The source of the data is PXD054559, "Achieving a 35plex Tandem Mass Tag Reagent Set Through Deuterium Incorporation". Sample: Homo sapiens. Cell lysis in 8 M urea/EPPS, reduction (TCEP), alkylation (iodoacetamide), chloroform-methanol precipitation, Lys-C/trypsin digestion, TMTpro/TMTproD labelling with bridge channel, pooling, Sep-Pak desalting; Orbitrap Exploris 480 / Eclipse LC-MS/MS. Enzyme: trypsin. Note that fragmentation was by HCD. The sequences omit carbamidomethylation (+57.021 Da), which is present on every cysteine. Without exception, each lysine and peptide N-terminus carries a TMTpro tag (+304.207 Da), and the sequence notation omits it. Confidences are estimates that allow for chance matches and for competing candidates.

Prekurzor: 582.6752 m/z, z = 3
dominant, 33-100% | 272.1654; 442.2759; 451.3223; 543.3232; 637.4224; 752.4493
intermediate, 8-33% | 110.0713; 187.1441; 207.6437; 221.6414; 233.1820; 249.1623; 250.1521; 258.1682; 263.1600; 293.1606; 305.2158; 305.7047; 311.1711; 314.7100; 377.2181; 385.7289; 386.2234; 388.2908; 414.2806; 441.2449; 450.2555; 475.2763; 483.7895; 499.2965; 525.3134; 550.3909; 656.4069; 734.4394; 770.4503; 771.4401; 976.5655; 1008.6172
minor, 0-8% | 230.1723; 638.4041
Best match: HTLNQ(-nh3)IDSVK, 0.75
Neutral mass: 1745.004 Da
Fragment assignments:
m/z 110.0713: imm. H
m/z 221.6414: b1++
m/z 263.1600: b2-H2O++
m/z 272.1654: b2++
m/z 305.2158: cleaved tag
m/z 377.2181: b4-NH3++
m/z 385.7289: b4++
m/z 414.2806: a1
m/z 441.2449: b5++
m/z 442.2759: b1
m/z 451.3223: y1
m/z 525.3134: b2-H2O
m/z 543.3232: b2
m/z 550.3909: y2
m/z 637.4224: y3
m/z 656.4069: b3
m/z 734.4394: y4-H2O
m/z 752.4493: y4
m/z 770.4503: b4
m/z 976.5655: y6